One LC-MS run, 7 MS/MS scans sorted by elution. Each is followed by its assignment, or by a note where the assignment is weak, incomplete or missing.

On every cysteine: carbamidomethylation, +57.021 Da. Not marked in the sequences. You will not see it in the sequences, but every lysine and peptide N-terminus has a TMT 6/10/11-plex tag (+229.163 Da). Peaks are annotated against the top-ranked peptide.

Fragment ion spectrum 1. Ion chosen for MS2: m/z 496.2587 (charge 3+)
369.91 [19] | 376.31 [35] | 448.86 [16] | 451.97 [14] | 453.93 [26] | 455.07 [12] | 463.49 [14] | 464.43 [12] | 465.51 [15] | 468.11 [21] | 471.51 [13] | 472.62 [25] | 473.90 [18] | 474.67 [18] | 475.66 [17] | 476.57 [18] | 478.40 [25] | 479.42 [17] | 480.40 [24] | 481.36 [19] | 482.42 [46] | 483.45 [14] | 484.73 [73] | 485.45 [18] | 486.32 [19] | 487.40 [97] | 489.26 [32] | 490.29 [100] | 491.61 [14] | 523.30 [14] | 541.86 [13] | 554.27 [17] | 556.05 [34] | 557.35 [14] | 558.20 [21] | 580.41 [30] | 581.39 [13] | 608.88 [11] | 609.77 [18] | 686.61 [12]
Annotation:
376.31 → y1
453.93 → b5²⁺
482.42 → b6²⁺
489.26 → b2
490.29 → parent-H2O³⁺
523.30 → y2
556.05 → b7²⁺
580.41 → y3
581.39 → y3 iso1
Ranked matches: {"CVCEQGFK via the M+1 peak": "highly likely, 95%"}
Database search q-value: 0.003
Protein match: Tenascin (TNC, P24821)
Protein positions: 454-461

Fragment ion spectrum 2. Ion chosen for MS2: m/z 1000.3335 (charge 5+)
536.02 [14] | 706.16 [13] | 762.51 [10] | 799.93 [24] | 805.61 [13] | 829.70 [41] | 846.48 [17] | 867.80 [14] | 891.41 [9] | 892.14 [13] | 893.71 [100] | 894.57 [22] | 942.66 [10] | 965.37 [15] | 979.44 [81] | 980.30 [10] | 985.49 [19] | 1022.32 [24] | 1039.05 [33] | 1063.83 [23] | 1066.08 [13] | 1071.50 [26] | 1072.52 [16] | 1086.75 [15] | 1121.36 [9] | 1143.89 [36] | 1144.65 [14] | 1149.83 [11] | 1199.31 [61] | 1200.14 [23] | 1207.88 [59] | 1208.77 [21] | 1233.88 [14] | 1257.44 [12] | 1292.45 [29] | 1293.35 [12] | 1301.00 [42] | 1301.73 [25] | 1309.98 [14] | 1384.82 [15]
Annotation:
536.02 → y8²⁺
706.16 → y11²⁺
762.51 → y12²⁺
805.61 → y19³⁺
829.70 → b11²⁺
846.48 → b6
867.80 → y21³⁺
893.71 → b12²⁺
965.37 → y15²⁺
1022.32 → y16²⁺
1039.05 → y26³⁺
1063.83 → b15²⁺
1071.50 → y27³⁺
1086.75 → y17²⁺
1121.36 → b16²⁺
1143.89 → y18²⁺
1149.83 → b17²⁺
1199.31 → b18²⁺
1207.88 → y19²⁺
1233.88 → b19-H2O²⁺
1257.44 → y20²⁺
1292.45 → b20²⁺
1301.00 → y21²⁺
Ranked matches: {"VTVESTPDLEKQPNEN(deam)GVSVQNENFEEIINLPIGSKPSR via the M+1 peak": "about even, 60%", "VTVESTPDLEKQPN(deam)ENGVSVQNENFEEIINLPIGSKPSR via the M+1 peak": "less likely, 10%", "VTVESTPDLEKQPNENGVSVQN(deam)ENFEEIINLPIGSKPSR via the M+1 peak": "less likely, 5%"}

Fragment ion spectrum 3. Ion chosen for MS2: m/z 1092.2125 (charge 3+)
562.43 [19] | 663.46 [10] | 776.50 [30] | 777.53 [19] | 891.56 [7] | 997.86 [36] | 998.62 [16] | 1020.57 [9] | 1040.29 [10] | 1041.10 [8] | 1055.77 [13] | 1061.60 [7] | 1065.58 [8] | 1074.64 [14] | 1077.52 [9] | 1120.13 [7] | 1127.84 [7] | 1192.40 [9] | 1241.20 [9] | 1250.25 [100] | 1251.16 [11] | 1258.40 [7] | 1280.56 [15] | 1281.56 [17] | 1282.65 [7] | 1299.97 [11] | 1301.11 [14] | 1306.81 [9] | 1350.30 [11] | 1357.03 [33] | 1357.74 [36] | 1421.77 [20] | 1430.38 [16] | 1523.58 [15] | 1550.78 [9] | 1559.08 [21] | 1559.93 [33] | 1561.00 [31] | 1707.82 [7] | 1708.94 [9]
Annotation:
562.43 → y3
663.46 → b3
776.50 → y5 or b4
891.56 → y6
997.86 → y13²⁺
1020.57 → y7
1127.84 → b14²⁺
1192.40 → b15²⁺ or y16-H2O²⁺
1280.56 → b8
1357.03 → b18²⁺
Ranked matches: {"WCSLPYEDSTWELKEDVDEGK via the M+1 peak": "highly likely, 90%"}
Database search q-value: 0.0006
Protein match: Chromodomain-helicase-DNA-binding protein 8 (CHD8, Q9HCK8)
Protein positions: 751-771

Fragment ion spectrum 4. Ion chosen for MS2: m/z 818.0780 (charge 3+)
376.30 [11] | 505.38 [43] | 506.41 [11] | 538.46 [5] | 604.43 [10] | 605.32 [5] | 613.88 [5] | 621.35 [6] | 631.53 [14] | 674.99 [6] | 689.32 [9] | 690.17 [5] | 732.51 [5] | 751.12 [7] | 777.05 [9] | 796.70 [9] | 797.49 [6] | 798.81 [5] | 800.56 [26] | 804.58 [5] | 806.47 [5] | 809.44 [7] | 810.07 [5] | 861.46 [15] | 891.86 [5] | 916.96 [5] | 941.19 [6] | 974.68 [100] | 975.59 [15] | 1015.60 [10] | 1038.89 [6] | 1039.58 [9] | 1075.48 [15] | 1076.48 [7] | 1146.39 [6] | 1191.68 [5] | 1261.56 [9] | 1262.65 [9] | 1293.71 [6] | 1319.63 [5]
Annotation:
376.30 → y1
505.38 → y2
506.41 → y2 iso1
538.46 → b8²⁺
604.43 → y3
605.32 → y3 iso1
631.53 → b9²⁺
689.32 → y9²⁺
732.51 → y4
796.70 → b12²⁺
861.46 → y5
974.68 → y6 or b15²⁺
1075.48 → b8
1076.48 → b8 iso1
1191.68 → y8
1261.56 → b9
Ranked matches: {"MVSDIN(deam)NAWGCLEQVEK": "about even, 45%", "MVSDINN(deam)AWGCLEQVEK": "about even, 45%"}
Protein match: Alpha-actinin-1 (ACTN1, P12814)
Protein positions: 360-376

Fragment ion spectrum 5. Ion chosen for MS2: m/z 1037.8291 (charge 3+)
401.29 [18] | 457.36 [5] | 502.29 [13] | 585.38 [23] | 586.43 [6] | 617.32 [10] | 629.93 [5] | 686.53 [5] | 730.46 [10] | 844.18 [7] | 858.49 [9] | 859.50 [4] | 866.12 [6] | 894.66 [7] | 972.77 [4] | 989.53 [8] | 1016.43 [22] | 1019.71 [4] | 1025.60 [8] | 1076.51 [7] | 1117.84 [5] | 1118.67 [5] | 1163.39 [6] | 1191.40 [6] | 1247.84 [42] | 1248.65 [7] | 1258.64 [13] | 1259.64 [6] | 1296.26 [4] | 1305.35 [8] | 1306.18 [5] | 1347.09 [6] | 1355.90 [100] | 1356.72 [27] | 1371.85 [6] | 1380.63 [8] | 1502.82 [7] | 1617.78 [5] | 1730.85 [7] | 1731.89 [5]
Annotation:
401.29 → y3
457.36 → b3
502.29 → y4
585.38 → b4
586.43 → b4 iso1
617.32 → y5
629.93 → b11²⁺
686.53 → b12²⁺
730.46 → y6
858.49 → y7
859.50 → y7 iso1
866.12 → b15²⁺
894.66 → b16²⁺
989.53 → y8
1076.51 → y9
1247.84 → b22²⁺
1258.64 → b11
1259.64 → b11 iso1
1296.26 → b23-H2O²⁺
1305.35 → b23²⁺
1355.90 → b24²⁺
1371.85 → b12
1380.63 → y12
1502.82 → b13
1617.78 → b14
1730.85 → b15
1731.89 → b15 iso1
Ranked matches: {"AGVQPGTFDGVLMDLGCSSMQLDTPER via the M+1 peak": "almost certain, 99%"}
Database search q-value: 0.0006

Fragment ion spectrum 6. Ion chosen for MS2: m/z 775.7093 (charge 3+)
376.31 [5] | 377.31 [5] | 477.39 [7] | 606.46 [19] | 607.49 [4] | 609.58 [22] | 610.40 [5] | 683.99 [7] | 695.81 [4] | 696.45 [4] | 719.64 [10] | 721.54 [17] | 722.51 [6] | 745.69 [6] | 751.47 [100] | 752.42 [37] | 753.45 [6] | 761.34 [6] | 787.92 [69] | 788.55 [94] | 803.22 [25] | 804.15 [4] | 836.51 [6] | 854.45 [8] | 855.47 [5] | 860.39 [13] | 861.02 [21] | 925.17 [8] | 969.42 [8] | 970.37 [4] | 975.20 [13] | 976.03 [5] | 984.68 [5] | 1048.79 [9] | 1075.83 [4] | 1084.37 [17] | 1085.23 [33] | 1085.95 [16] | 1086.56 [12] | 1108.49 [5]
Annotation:
376.31 → y1
477.39 → y2
606.46 → y3
607.49 → y3 iso1
609.58 → y8²⁺
721.54 → y4
722.51 → y4 iso1
751.47 → b4
752.42 → b4 iso1
787.92 → y11²⁺
803.22 → b11²⁺
836.51 → y12-H2O²⁺
860.39 → b12²⁺
925.17 → b13²⁺
975.20 → y14²⁺
1086.56 → y7-H2O
1108.49 → b7
Ranked matches: {"FMQDPMEIFVDDETK, carrying a sodium ion in place of a proton (+21.982 Da) at an undetermined site": "highly likely, 90%"}
Protein match: Spliceosome RNA helicase DDX39B (DDX39B, Q13838)
Protein positions: 242-256

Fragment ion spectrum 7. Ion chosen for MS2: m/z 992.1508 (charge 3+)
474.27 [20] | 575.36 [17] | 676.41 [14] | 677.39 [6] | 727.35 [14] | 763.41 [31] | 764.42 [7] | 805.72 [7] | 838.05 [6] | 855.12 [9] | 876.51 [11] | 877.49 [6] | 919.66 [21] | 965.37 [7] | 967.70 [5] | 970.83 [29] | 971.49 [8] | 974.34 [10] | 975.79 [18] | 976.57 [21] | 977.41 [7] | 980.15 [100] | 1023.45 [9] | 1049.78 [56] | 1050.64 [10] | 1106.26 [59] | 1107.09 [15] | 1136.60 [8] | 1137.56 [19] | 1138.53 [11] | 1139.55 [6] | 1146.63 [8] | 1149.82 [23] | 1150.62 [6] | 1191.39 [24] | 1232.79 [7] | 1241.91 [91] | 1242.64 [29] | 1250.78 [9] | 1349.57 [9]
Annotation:
474.27 → y4
575.36 → y5
676.41 → y6
763.41 → y7
805.72 → b13²⁺
855.12 → b14²⁺
876.51 → y8
877.49 → y8 iso1
919.66 → b15²⁺
1023.45 → y9
1049.78 → b17²⁺
1106.26 → b18²⁺
1136.60 → y10
1137.56 → b9
1138.53 → b9 iso1
1149.82 → b19²⁺
1191.39 → b20-H2O²⁺
1241.91 → b21-H2O²⁺
1250.78 → b21²⁺
1349.57 → b11
Ranked matches: {"GAFGDMLDTPDPYVELFISTTPDSR via the M+1 peak": "highly likely, 90%"}
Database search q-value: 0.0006
Protein match: Cytosolic phospholipase A2 (PLA2G4A, P47712)
Protein positions: 33-57

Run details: Sample organism: Homo sapiens. Enzyme used for proteolysis: trypsin. Fragment spectra were generated by CID and measured on Orbitrap Fusion Lumos. The fragment scans are low resolution (about ±0.5 m/z).